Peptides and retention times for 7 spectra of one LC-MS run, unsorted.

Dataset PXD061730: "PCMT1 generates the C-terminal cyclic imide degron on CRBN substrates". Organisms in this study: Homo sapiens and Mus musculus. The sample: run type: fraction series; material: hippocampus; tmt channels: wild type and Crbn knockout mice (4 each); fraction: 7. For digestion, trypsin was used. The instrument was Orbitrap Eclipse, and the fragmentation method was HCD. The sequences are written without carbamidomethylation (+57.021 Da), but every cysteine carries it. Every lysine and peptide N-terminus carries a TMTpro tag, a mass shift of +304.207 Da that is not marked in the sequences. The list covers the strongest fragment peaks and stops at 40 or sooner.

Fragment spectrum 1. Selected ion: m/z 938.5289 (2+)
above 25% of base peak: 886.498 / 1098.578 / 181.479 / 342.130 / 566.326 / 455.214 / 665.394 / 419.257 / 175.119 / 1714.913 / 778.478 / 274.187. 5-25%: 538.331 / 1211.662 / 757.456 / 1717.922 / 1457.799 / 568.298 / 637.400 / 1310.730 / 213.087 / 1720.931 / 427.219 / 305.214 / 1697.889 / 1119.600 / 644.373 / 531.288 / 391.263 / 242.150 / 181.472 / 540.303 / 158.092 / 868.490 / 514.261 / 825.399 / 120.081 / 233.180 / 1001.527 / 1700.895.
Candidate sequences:
1. NFVLPDEIIQEVR (almost certain, 99%)
Identified fragments: 175.119: y1, 274.187: y2, 531.288: y4, 644.373: y5, 757.456: y6, 886.498: y7, 1001.527: y8, 1098.578: y9, 1211.662: y10, 1310.730: y11, 1457.799: y12, 419.257: b1, 566.326: b2, 665.394: b3, 778.478: b4, 1119.600: b7, 158.092: y1-NH3, 514.261: y4-NH3, 868.490: y7-H2O, 391.263: a1, 538.331: a2, 637.400: a3, 213.087: PD internal, 242.150: IQ internal, 342.130: PDE internal, 455.214: LPDE internal, 568.298: PDEII internal, 120.081: F immonium, 305.214: whole tag
Elution time: 145.0 minutes

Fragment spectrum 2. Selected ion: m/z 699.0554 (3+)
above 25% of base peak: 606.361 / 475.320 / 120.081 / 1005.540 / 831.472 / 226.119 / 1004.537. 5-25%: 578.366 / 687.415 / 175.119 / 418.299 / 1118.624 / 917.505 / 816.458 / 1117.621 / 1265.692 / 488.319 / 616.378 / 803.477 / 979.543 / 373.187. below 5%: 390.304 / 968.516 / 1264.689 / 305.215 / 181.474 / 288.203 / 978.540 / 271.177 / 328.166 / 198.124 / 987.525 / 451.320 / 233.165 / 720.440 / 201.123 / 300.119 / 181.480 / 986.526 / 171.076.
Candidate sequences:
1. LGMPQFLSTEAQSLLR (almost certain, 99%)
Identified fragments: 175.119: y1, 288.203: y2, 488.319: y4, 616.378: y5, 687.415: y6, 816.458: y7, 917.505: y8, 1004.537: y9, 1117.621: y10, 1264.689: y11, 418.299: b1, 475.320: b2, 606.361: b3, 831.472: b5, 978.540: b6, 271.177: y2-NH3, 986.526: y9-H2O, 390.304: a1, 578.366: a3, 803.477: a5, 198.124: PQ-CO internal, 201.123: LS internal, 226.119: PQ internal, 373.187: PQF internal, 120.081: F immonium, 305.215: whole tag, 987.525: y9-H2O 13C, 1005.540: y9 13C
Elution time: 162.1 minutes

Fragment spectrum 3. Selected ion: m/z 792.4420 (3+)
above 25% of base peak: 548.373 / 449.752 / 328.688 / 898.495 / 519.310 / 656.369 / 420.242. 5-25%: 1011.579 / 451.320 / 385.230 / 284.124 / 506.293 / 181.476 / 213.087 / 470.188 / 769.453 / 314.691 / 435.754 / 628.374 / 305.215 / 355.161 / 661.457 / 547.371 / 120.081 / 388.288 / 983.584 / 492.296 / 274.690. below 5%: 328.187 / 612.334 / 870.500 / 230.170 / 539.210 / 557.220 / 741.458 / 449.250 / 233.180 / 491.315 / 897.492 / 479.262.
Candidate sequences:
1. DVHLEIPDAADSFIPK (almost certain, 99%)
Identified fragments: 451.320: y1, 548.373: y2, 274.690: y2++, 661.457: y3, 420.242: b1, 519.310: b2, 656.369: b3, 328.688: b3++, 769.453: b4, 385.230: b4++, 898.495: b5, 449.752: b5++, 1011.579: b6, 506.293: b6++, 612.334: b8++, 491.315: a2, 628.374: a3, 741.458: a4, 870.500: a5, 983.584: a6, 213.087: PD internal, 284.124: PDA internal, 355.161: PDAA internal, 470.188: PDAAD internal, 479.262: VHLE internal, 557.220: PDAADS internal, 120.081: F immonium, 305.215: whole tag
Elution time: 137.4 minutes

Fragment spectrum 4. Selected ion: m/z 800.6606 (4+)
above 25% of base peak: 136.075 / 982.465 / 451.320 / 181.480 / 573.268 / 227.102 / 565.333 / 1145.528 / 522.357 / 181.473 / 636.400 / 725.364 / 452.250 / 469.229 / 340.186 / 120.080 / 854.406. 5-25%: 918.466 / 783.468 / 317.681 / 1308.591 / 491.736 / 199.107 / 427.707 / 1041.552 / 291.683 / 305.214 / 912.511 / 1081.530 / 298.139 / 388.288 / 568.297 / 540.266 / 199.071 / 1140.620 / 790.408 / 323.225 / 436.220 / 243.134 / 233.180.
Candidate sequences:
1. M[+15.9949]LCEQYYLVAPELEVEEFNAK (almost certain, 99%)
Identified fragments: 451.320: y1, 522.357: y2, 636.400: y3, 783.468: y4, 912.511: y5, 1041.552: y6, 1140.620: y7, 452.250: b1, 565.333: b2, 725.364: b3, 854.406: b4, 982.465: b5, 1145.528: b6, 1308.591: b7, 790.408: b4-CH4SO, 918.466: b5-CH4SO, 1081.530: b6-CH4SO, 199.107: PE-CO internal, 227.102: PE internal, 243.134: EL internal, 298.139: APE internal, 340.186: PEL internal, 469.229: PELE internal, 568.297: PELEV internal, 120.080: F immonium, 136.075: Y immonium, 305.214: whole tag
Elution time: 155.1 minutes

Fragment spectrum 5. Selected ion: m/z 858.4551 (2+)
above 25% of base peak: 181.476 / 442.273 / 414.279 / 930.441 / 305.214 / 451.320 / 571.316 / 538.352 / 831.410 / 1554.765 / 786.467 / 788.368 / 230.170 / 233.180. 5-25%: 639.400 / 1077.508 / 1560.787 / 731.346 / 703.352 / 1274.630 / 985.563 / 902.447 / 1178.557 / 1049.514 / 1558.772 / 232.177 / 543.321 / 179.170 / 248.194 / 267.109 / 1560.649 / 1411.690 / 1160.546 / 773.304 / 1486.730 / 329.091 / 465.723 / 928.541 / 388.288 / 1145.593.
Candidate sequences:
1. HECGAAFTSK (almost certain, 99%)
Identified fragments: 451.320: y1, 538.352: y2, 639.400: y3, 786.467: y4, 928.541: y6, 985.563: y7, 1145.593: y8, 1274.630: y9, 442.273: b1, 571.316: b2, 731.346: b3, 788.368: b4, 930.441: b6, 465.723: b6++, 1077.508: b7, 1178.557: b8, 1160.546: b8-H2O, 414.279: a1, 543.321: a2, 703.352: a3, 902.447: a6, 1049.514: a7, 305.214: whole tag
Elution time: 67.2 minutes

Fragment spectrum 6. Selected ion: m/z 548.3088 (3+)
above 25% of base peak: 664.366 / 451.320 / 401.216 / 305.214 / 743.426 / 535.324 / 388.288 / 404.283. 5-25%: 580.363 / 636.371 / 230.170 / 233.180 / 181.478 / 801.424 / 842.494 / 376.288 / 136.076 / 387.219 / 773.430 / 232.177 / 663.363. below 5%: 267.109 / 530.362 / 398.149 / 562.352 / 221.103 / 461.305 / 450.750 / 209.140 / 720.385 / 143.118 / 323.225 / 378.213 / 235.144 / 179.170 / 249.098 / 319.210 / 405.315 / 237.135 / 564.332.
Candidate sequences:
1. VMEHVYEK (almost certain, 99%)
Identified fragments: 451.320: y1, 580.363: y2, 743.426: y3, 842.494: y4, 404.283: b1, 535.324: b2, 664.366: b3, 801.424: b4, 401.216: b4++, 450.750: b5++, 562.352: y2-H2O, 376.288: a1, 636.371: a3, 773.430: a4, 209.140: HV-CO internal, 237.135: HV internal, 249.098: EH-H2O internal, 267.109: EH internal, 398.149: MEH internal, 136.076: Y immonium, 305.214: whole tag
Elution time: 87.0 minutes

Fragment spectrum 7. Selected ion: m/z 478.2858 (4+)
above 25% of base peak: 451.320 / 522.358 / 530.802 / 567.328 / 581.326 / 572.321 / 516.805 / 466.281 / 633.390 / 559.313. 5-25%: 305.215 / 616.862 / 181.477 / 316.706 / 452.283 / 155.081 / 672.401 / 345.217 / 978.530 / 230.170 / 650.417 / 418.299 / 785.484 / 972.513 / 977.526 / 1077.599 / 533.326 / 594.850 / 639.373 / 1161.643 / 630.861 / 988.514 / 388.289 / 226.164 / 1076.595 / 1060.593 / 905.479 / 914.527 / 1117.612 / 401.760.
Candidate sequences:
1. LDRLEETVQAK (almost certain, 99%)
Identified fragments: 451.320: y1, 226.164: y1++, 522.358: y2, 650.417: y3, 418.299: b1, 533.326: b2, 345.217: b3++, 401.760: b4++, 466.281: b5++, 1060.593: b6, 530.802: b6++, 1161.643: b7, 581.326: b7++, 630.861: b8++, 633.390: y3-NH3, 672.401: b3-NH3, 785.484: b4-NH3, 914.527: b5-NH3, 572.321: b7-H2O++, 305.215: whole tag
Elution time: 110.1 minutes